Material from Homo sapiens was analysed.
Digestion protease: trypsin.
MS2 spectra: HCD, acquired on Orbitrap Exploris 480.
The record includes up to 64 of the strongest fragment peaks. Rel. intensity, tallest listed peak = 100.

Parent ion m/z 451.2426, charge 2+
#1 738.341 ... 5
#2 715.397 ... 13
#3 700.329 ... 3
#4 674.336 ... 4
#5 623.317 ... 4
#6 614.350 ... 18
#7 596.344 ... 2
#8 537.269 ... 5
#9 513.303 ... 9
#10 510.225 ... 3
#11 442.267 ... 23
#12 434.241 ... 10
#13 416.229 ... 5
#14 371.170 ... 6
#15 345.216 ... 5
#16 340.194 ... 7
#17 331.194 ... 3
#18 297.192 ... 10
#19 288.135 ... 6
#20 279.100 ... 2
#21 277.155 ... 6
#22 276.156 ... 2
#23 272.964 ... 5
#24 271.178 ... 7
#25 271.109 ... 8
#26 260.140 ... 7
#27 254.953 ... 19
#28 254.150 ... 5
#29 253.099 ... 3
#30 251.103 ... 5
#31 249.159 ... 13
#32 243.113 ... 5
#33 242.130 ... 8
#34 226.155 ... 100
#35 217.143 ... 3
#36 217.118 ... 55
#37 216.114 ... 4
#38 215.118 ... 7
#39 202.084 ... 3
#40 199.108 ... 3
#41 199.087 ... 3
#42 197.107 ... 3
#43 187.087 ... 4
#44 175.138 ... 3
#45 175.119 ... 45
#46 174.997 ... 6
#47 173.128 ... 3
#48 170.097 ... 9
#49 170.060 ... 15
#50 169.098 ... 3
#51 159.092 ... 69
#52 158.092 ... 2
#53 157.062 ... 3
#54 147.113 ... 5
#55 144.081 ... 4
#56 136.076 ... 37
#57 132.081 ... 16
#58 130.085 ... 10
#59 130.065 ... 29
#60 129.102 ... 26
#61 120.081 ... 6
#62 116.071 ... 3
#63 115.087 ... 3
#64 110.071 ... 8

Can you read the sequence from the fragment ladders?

A precursor at m/z 451.2426 with charge 2+ means a neutral mass of 900.471 Da.

For the y series, read from the C-terminus and start from water plus a proton (19.018):
y2 217.118: +198.100 = perhaps P + T (order unknown)
y3 345.216: +128.098 = K
y4 442.267: +97.051 = P
y5 513.303: +71.036 = A
y6 614.350: +101.047 = T
y7 715.397: +101.047 = T
Difference between MH+ and the last y ion: 186.08 = W

That gives WTTAPK{198.100}; these steps do not settle the rest.

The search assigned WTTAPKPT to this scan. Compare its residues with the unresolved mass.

PT accounts for the 198.100 gap (calc. 198.100).
Peptide mass: 900.471 Da (calculated).

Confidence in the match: 99%
Fragment ions: 159.09 immonium W, 217.12 y2, 442.27 y4, 614.35 y6, 715.40 y7, 297.19 internal APK, 513.30 y5, 260.14 a2, 371.17 b3-H2O, 288.14 b2, 345.22 y3, 199.11 y2-H2O, 596.34 y6-H2O